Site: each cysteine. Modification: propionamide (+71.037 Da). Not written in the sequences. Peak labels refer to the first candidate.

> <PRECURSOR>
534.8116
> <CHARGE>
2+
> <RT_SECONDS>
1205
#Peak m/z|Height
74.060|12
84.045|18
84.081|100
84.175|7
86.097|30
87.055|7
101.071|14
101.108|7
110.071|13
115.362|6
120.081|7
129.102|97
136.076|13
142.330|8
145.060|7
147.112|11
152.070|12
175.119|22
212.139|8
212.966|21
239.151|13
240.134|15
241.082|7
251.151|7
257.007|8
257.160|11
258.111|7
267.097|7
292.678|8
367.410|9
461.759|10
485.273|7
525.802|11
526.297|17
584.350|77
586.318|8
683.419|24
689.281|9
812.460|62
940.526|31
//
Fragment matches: 175.119: y1, 584.350: y5, 292.678: y5(2+), 683.419: y6, 812.460: y7, 940.526: y8, 257.160: b2, 485.273: b4, 461.759: y8-H2O(2+), 239.151: b2-H2O, 240.134: b2-NH3, 101.108: a1, 525.802: prec-H2O(2+), 526.297: prec-NH3(2+), 84.045: immonium E-H2O, 84.081: immonium K-NH3, 87.055: immonium N, 101.071: immonium Q
Rank 1: KQEVPVNVR
Confidence: very strong, 99%
Monoisotopic mass: 1067.6087 Da | Mass error: -0.1 ppm | Explained intensity: 59% | Bond coverage: 5 of 8 | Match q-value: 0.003 | Species: Bos taurus | Measured neutral mass: 1067.609 Da | Cleavage: one end was not made by the enzyme | Residues whose order the peaks leave open: P5-V8

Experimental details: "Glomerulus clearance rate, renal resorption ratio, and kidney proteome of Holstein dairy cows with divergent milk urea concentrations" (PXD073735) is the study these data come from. The sample under study is from Bos taurus. Conditions of this sample: strain: German Holstein; material: kidney cortex and medulla; medium: total mixed ration, 15% crude protein. The proteins underwent trypsin digestion. What were the spectra measured on? Q Exactive HF.